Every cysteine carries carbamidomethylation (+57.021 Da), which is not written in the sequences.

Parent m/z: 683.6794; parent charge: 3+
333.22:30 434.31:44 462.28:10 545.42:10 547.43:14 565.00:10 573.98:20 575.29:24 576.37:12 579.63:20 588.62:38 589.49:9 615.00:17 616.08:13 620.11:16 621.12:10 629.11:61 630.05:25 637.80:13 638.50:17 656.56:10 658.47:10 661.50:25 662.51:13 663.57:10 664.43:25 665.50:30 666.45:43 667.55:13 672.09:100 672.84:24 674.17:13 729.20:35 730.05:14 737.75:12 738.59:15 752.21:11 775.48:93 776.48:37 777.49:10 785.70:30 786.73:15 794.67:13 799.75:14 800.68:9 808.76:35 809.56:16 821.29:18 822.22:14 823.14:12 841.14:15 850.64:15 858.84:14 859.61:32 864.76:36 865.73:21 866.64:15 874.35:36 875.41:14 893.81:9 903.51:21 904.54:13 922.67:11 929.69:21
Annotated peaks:
333.22	y3
434.31	y4
547.43	y5
661.50	y6
775.48	y7
874.35	y8
545.42	y10++
573.98	y11++
794.67	y15++
462.28	b4
575.29	b5
903.51	b8
588.62	b11++
752.21	b14++
808.76	b15++
629.11	b12-H2O++
576.37	b5 isotope
662.51	y6 isotope
776.48	y7 isotope
875.41	y8 isotope
904.54	b8 isotope
What it could be:
- (+42.01)-FNSAITNLGNTVNNLTSAR [0.75]
Precursor neutral mass: 2048.016 Da

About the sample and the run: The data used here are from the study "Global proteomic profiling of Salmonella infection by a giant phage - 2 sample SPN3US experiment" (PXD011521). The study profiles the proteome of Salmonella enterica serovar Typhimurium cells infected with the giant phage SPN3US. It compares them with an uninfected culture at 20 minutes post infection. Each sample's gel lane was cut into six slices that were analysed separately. Protease used: trypsin. Acquisition was done on LTQ Orbitrap Velos. Fragment tolerance: 0.5 m/z.